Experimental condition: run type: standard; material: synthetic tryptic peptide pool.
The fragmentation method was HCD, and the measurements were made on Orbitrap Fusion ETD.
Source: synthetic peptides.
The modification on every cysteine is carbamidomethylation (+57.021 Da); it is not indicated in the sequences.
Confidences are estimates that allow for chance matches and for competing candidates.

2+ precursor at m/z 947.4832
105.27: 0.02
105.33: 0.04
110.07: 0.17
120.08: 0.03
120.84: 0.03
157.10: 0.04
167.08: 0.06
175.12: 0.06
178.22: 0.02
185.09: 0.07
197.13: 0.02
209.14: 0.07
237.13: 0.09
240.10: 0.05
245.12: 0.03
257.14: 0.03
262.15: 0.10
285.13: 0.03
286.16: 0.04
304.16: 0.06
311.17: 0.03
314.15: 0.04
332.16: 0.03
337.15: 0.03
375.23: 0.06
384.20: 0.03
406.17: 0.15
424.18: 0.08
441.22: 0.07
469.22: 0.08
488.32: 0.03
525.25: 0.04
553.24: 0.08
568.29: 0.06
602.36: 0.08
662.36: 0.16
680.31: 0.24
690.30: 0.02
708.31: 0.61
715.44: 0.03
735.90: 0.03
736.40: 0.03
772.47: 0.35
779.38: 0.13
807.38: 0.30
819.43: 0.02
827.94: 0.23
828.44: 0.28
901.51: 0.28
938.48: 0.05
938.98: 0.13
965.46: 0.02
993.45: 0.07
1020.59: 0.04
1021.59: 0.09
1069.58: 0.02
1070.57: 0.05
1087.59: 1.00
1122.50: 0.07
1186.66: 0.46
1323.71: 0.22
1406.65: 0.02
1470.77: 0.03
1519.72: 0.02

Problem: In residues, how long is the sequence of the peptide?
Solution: 16 residues long.

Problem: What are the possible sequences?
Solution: [Gln->pyro-Glu]-QQPSFHVWEGLNLISR, 99%

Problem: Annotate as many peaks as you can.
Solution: 175.12 -> y1 +R; 262.15 -> y2 +S; 375.23 -> y3 +I; 488.32 -> y4 +L; 602.36 -> y5 +N; 715.44 -> y6 +L; 772.47 -> y7 +G; 901.51 -> y8 +E; 1087.59 -> y9 +W; 1186.66 -> y10 +V; 1323.71 -> y11 +H; 662.36 -> y11(2+); 1470.77 -> y12 +F; 735.90 -> y12(2+); 827.94 -> y14(2+) +PS; 240.10 -> b2 +[Gln->pyro-Glu]-QQ; 337.15 -> b3 +P; 424.18 -> b4 +S; 708.31 -> b6 +FH; 807.38 -> b7 +V; 993.45 -> b8 +W; 1122.50 -> b9 +E; 1406.65 -> b12 +GLN; 1519.72 -> b13 +L; 245.12 -> y2-NH3; 1069.58 -> y9-H2O; 1070.57 -> y9-NH3; 819.43 -> y14-NH3(2+); 406.17 -> b4-H2O; 553.24 -> b5-H2O; 690.30 -> b6-H2O; 680.31 -> a6; 779.38 -> a7; 965.46 -> a8; 938.48 -> prec-H2O(2+); 938.98 -> prec-NH3(2+); 157.10 -> PS-CO internal; 167.08 -> PS-H2O internal; 185.09 -> PS internal; 209.14 -> HV-CO internal; 237.13 -> HV internal; 257.14 -> FH-CO internal; 285.13 -> FH internal; 286.16 -> VW internal; 314.15 -> PSF-H2O internal; 332.16 -> PSF internal; 384.20 -> FHV internal; 469.22 -> PSFH internal; 568.29 -> PSFHV internal; 110.07 -> imm. H; 120.08 -> imm. F; 736.40 -> y12(2+)+i; 828.44 -> y14(2+)+i

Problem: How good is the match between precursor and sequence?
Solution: Theoretical m/z 947.4839; mass error -0.8 ppm.

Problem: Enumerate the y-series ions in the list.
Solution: y1, y2, y3, y4, y5, y6, y7, y8, y9, y10, y11, y12 and y14.